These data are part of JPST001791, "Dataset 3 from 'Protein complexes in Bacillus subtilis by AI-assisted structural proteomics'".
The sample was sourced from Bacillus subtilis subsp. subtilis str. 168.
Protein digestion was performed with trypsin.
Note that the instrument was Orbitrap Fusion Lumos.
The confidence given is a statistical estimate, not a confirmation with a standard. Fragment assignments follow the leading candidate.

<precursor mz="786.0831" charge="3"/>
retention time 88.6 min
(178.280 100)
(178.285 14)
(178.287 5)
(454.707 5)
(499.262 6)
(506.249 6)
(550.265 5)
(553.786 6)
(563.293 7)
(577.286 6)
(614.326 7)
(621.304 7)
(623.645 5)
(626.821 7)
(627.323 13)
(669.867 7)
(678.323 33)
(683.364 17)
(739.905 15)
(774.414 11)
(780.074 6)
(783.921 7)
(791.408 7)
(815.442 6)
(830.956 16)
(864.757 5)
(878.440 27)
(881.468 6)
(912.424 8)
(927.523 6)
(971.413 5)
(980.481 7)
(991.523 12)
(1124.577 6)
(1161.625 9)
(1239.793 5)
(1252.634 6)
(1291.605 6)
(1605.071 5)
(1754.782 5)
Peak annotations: {"550.27": "y4", "621.30": "y5", "678.32": "y6", "791.41": "y7", "878.44": "y8", "991.52": "y9", "1161.63": "y11", "912.42": "b9", "1124.58": "b11", "1252.63": "b13", "626.82": "b13(2+)", "683.36": "b14(2+)", "739.91": "b15(2+)", "614.33": "y6-64", "927.52": "y9-64", "553.79": "b11-18(2+)", "774.41": "b16-18(2+)", "830.96": "b17-18(2+)", "780.07": "parent-18(3+)"}
First choice: ISGHM(ox)LEGALVAGLLSIGAEVM(ox)R
Reliability: 0.90
Theoretical neutral mass: 2355.2290 Da; Error: -0.7 ppm; Intensity explained: 48%; Bonds covered: 10 of 22; Protein: Phosphoglucosamine mutase (glmM, O34824); Protein's organism: Bacillus subtilis; Neutral mass: 2355.227 Da; Order not shown by the fragments: I1-A9, L10-V11, E20-R23